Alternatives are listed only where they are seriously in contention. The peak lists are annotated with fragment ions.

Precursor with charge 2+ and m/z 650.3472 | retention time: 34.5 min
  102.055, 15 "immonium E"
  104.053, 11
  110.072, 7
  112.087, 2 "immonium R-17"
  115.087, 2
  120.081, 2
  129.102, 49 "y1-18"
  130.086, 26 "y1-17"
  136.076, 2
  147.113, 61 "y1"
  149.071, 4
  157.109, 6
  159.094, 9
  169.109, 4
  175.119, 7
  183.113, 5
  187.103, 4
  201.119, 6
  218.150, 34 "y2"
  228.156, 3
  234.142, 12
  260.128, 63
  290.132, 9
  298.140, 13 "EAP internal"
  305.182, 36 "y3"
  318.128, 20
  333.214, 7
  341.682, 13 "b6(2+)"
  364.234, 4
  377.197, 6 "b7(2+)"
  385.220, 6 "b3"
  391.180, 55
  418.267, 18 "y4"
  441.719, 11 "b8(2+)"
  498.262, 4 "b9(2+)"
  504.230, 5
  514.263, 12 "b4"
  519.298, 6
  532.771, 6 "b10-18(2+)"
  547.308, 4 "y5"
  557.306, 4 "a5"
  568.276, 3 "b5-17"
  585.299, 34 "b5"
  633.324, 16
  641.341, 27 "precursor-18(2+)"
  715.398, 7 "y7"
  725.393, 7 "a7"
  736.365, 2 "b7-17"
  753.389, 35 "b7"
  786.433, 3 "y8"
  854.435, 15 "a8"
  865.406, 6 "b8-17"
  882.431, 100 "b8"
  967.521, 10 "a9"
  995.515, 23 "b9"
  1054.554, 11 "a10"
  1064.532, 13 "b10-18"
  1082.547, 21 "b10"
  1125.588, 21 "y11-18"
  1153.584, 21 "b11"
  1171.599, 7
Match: RVEEAPAELSAK - 0.99
Mods: none | Theoretical neutral mass: 1298.6830 Da | Share of listed intensity explained: 71% | Backbone bonds with an ion: 9 of 11 | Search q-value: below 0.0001 | Taxon: Gallus gallus | Measured neutral mass: 1298.680 Da | Order not fixed by the main ion series: R1-E3

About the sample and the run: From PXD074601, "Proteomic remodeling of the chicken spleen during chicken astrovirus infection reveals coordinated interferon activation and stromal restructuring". Sample species: Gallus gallus. Sample conditions: strain: specific-pathogen-free White Leghorn; material: spleen; time: 4 days post-infection. The enzyme used for digestion was trypsin. The mass spectrometer was Q Exactive.